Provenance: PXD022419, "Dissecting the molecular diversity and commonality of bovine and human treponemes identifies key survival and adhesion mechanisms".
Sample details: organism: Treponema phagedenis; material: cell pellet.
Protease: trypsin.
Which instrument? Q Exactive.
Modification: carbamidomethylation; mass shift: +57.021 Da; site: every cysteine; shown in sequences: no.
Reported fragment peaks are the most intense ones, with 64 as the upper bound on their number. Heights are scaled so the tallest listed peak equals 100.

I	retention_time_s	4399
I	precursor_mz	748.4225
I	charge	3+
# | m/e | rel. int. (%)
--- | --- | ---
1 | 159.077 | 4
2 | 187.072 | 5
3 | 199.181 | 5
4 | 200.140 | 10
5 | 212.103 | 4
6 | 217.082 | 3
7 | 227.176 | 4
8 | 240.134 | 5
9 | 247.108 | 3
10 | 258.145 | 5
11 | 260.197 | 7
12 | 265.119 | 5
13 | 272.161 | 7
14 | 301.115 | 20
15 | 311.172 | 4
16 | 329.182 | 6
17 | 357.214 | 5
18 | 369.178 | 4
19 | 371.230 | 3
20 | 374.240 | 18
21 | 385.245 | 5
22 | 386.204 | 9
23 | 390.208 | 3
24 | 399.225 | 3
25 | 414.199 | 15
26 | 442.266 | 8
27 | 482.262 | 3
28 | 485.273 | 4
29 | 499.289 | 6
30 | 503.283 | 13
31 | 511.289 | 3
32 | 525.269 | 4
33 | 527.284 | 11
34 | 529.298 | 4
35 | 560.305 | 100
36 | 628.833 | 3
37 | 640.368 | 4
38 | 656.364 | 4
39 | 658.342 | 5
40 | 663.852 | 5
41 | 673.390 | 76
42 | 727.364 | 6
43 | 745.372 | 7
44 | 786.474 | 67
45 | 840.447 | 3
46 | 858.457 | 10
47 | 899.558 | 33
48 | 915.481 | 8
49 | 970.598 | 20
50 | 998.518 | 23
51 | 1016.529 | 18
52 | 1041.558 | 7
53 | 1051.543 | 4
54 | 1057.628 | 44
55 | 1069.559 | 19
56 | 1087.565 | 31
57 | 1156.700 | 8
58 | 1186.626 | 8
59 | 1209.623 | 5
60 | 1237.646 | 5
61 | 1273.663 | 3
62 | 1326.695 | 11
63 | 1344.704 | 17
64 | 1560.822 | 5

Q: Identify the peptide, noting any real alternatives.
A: AKELSESLGTAVSAILLGENIK - almost certain, 99%

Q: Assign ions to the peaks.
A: 260.20 -> y2; 374.24 -> y3; 503.28 -> y4; 560.31 -> y5; 673.39 -> y6; 786.47 -> y7; 899.56 -> y8; 970.60 -> y9; 1057.63 -> y10; 1156.70 -> y11; 200.14 -> b2; 329.18 -> b3; 442.27 -> b4; 529.30 -> b5; 658.34 -> b6; 745.37 -> b7; 858.46 -> b8; 915.48 -> b9; 1016.53 -> b10; 1087.57 -> b11; 1186.63 -> b12; 1273.66 -> b13; 1344.70 -> b14; 357.21 -> y3-17; 485.27 -> y4-18; 656.36 -> y6-17; 311.17 -> b3-18; 511.29 -> b5-18; 727.36 -> b7-18; 840.45 -> b8-18; 998.52 -> b10-18; 1069.56 -> b11-18; 1326.70 -> b14-18; 663.85 -> b14-18^2; 159.08 -> GT internal; 187.07 -> GE internal; 199.18 -> IL-28 internal; 217.08 -> SE internal; 227.18 -> IL internal; 240.13 -> KE-18 internal; 258.15 -> KE internal; 272.16 -> LGT internal; 301.12 -> GEN internal; 371.23 -> KEL internal; 385.25 -> SAIL internal; 414.20 -> LGEN internal

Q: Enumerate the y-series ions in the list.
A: y2, y3, y4, y5, y6, y7, y8, y9, y10 and y11.

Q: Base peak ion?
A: What appears at m/z 560.305 is y5, namely the last 5 residues (GENIK), charge 1+.

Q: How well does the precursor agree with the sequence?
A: We calculate m/z 748.4213, so the error is +1.6 ppm.

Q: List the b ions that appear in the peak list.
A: b2, b3, b4, b5, b6, b7, b8, b9, b10, b11, b12, b13 and b14.